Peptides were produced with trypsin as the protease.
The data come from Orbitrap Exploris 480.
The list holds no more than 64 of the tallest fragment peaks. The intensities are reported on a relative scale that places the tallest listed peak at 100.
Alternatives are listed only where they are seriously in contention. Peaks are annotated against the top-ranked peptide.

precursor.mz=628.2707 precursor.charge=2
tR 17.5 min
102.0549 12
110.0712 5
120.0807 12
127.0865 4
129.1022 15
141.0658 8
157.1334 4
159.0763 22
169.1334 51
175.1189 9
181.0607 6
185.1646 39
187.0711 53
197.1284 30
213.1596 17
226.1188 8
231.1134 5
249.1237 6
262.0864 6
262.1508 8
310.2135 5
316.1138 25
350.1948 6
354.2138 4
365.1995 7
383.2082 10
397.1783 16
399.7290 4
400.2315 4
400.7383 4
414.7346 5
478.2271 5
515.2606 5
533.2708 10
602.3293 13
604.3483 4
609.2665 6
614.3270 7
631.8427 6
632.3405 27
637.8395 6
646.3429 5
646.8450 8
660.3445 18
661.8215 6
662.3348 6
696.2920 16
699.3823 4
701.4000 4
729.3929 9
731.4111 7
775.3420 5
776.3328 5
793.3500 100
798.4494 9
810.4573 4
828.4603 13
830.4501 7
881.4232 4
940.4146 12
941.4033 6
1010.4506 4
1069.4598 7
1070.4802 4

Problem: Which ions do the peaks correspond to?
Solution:
- 102.0549: imm(E)
- 120.0807: imm(F)
- 159.0763: a2+
- 175.1189: y1+
- 187.0711: b2+
- 262.1508: y2+
- 316.1138: b3+
- 397.1783: y7++
- 478.2271: y4+
- 609.2665: y5+
- 696.2920: y6+
- 775.3420: y7-H2O+
- 793.3500: y7+
- 940.4146: y8+
- 1069.4598: y9+

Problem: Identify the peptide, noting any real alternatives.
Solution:
  GEEFPSMSESR - 0.90

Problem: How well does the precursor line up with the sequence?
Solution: The calculated value is m/z 628.2666, and the resulting error is +6.5 ppm.

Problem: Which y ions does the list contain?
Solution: y1, y2, y4, y5, y6, y7, y8 and y9.